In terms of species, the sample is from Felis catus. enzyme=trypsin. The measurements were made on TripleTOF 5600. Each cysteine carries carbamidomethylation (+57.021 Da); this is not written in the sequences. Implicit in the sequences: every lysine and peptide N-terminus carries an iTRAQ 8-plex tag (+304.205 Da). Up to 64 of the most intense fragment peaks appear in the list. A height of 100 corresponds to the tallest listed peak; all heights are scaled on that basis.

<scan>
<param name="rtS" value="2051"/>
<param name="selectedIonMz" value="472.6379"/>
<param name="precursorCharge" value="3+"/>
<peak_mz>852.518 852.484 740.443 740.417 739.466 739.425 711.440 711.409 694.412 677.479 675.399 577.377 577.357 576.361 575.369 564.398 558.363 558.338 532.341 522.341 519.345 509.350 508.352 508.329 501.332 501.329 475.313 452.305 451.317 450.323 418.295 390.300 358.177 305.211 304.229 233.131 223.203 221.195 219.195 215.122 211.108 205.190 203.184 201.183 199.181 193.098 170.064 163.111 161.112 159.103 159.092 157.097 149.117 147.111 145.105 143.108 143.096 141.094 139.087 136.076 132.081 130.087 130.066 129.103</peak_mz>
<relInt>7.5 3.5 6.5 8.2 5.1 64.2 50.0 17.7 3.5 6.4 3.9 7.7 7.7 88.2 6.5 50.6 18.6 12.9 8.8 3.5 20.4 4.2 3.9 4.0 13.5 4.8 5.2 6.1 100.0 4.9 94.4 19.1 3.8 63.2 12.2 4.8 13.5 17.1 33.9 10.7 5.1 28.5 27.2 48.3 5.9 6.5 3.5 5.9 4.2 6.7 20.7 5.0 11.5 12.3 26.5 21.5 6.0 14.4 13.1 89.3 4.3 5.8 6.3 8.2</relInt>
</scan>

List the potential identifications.
ITGYIIK (prob. 98%)

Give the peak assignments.
immonium Y	136.076
whole tag	305.211
a1+	390.300
b1+	418.295
y1+	451.317
b2-H2O+	501.332
b2+	519.345
y2+	564.398
b3+	576.361
y3+	677.479
b4+	739.425
b5+	852.518